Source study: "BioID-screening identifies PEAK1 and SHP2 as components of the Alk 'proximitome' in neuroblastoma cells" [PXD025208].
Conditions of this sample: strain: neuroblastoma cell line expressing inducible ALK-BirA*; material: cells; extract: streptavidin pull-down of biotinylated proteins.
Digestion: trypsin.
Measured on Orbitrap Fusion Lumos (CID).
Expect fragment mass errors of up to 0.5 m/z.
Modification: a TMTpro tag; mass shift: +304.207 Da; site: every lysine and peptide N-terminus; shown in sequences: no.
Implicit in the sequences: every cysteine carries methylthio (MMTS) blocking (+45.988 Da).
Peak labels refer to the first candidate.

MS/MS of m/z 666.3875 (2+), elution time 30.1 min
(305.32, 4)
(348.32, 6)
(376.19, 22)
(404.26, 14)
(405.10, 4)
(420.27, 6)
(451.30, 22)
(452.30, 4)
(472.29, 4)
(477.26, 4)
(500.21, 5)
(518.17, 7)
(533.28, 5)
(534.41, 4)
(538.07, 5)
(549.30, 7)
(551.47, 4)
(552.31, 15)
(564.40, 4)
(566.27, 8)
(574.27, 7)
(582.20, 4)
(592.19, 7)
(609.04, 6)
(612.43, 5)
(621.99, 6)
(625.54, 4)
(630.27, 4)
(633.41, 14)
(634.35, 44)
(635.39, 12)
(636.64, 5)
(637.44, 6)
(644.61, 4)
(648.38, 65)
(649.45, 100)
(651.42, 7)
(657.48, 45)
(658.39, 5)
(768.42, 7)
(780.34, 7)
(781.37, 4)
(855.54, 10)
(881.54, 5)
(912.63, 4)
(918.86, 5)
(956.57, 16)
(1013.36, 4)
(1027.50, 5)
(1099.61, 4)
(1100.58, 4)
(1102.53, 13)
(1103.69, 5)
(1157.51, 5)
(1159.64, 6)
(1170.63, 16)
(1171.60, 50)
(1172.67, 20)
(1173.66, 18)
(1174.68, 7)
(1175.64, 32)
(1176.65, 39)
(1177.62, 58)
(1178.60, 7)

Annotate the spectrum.
y1+ at 451.30, y2+ at 552.31, y4+ at 768.42, y5+ at 855.54, y6+ at 956.57, b1+ at 376.19, b2+ at 477.26, b3+ at 564.40, b4+ at 651.42, b5+ at 780.34, b6+ at 881.54, b4-H2O+ at 633.41, a1+ at 348.32, prec-H2O++ at 657.48, y1+ isotope at 452.30, b5+ isotope at 781.37

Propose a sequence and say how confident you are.
ATSSETK
Posterior probability: 0.99

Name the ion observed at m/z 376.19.
m/z 376.19 represents b1+, namely the first residue (A), charge 1+.

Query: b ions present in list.
b1, b2, b3, b4, b5 and b6.